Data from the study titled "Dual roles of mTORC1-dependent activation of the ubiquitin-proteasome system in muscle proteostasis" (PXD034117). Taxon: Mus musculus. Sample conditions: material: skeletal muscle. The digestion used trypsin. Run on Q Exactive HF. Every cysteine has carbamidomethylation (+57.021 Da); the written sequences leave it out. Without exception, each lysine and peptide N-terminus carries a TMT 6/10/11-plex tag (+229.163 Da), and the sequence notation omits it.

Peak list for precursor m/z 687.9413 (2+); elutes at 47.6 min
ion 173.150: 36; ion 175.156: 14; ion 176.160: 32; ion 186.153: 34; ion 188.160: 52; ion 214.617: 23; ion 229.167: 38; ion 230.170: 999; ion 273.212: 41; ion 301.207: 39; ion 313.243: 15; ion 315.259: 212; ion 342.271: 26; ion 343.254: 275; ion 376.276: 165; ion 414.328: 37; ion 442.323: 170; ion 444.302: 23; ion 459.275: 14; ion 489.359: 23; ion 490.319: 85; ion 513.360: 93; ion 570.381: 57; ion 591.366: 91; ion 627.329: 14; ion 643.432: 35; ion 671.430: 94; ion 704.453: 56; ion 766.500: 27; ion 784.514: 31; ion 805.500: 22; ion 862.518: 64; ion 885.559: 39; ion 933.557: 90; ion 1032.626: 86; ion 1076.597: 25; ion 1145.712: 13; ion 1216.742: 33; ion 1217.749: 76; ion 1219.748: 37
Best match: IVAGTLTNK
Chance of being right: 99%
Modified residues: only the fixed ones | Calculated monoisotopic mass: 1373.8648 Da | Matched intensity: 82% | Backbone bonds with an ion: 8 of 8 | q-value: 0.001 | From protein: NADH dehydrogenase [ubiquinone] iron-sulfur protein 7, mitochondrial (Ndufs7, Q9DC70) | Species: Mus musculus | Peptide ends: one end was not made by the enzyme
Peak annotations: 376.28 (y1), 490.32 (y2), 591.37 (y3), 704.45 (y4), 805.50 (y5), 862.52 (y6), 933.56 (y7), 1032.63 (y8), 343.25 (b1), 442.32 (b2), 513.36 (b3), 570.38 (b4), 671.43 (b5), 784.51 (b6), 885.56 (b7), 766.50 (b6-H2O), 315.26 (a1), 414.33 (a2), 643.43 (a5), 230.17 (tag ion)